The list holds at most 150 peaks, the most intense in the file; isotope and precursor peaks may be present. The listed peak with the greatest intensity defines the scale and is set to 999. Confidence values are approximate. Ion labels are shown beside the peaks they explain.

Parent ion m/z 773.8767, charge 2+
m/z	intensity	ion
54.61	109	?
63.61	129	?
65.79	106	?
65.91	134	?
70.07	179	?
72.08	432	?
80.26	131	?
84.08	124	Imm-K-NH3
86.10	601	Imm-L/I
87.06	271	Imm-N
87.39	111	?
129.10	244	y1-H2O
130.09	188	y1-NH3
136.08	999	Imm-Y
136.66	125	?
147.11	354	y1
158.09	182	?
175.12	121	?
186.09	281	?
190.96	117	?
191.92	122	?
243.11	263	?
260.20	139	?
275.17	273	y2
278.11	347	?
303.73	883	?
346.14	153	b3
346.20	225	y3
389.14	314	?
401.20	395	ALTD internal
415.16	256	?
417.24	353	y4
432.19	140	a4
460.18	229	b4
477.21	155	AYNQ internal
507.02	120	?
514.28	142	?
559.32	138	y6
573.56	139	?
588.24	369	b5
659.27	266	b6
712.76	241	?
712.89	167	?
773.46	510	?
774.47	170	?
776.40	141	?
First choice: [-17.0265]-QAYNQALTDAAAAQK - secure
Mass error: -2.3 ppm; Share of listed intensity explained: 47%; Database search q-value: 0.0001; Protein: Gram-positive cocci surface proteins LPxTG domain-containing protein (R53137_KAKDMLNK_01483, A0ABM9N162); Organism: Fructobacillus tropaeoli; Order not fixed by the main ion series: Q1-Y3, L7-D9

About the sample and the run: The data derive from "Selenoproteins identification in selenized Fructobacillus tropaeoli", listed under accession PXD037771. Sampled organism(s): Fructobacillus tropaeoli. Conditions of this sample: strain: CRL 2034; material: cell-free extract; medium: MRSf; time: 24 h growth; extract: size-exclusion chromatography selenium peak fraction, trypsin digest. Proteins were subjected to digestion with trypsin. MS instrument: Q Exactive HF | fragmentation: HCD.